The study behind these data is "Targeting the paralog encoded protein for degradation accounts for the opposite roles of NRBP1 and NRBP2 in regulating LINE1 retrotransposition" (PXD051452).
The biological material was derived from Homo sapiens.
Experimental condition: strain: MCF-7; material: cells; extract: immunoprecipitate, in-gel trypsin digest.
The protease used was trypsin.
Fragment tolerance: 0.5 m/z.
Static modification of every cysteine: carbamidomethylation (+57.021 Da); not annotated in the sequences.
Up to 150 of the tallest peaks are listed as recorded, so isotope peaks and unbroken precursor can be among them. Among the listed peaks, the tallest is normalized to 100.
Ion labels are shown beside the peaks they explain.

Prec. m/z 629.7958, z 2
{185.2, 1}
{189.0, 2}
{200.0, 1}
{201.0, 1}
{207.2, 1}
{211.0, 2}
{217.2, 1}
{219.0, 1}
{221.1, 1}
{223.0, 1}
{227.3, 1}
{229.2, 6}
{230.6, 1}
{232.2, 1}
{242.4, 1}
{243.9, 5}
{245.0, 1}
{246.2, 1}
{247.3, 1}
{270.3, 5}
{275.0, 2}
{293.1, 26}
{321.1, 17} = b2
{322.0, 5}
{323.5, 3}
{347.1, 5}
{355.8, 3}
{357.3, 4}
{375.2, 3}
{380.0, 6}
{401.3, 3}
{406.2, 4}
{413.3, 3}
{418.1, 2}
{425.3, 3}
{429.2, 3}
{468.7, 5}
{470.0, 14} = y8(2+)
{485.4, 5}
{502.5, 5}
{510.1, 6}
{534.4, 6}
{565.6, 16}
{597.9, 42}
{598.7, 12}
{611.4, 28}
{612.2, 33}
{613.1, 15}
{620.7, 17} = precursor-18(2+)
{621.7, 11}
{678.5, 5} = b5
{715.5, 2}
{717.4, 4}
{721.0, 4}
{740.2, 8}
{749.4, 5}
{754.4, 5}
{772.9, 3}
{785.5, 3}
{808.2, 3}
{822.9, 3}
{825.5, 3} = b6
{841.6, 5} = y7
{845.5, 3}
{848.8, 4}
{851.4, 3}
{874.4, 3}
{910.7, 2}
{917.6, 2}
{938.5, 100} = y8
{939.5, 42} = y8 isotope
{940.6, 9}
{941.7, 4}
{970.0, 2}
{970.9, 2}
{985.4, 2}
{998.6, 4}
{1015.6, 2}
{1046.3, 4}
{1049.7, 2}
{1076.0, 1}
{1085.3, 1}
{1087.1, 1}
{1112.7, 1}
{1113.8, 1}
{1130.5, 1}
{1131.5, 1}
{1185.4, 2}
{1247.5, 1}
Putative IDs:
- (ac)-MFPFIM(ox)EGTK (85%)
Modifications: acetylation on the N-terminus and oxidation on M6
Chemical formula: C58H87N11O16S2
From protein: Cytoskeleton-associated protein 5 (CKAP5, Q14008)
Position in protein: 1325-1334
Organism: Homo sapiens
Measured neutral mass: 1257.577 Da
Stretches of unproven order: M1-F2, F4-I5, E7-K10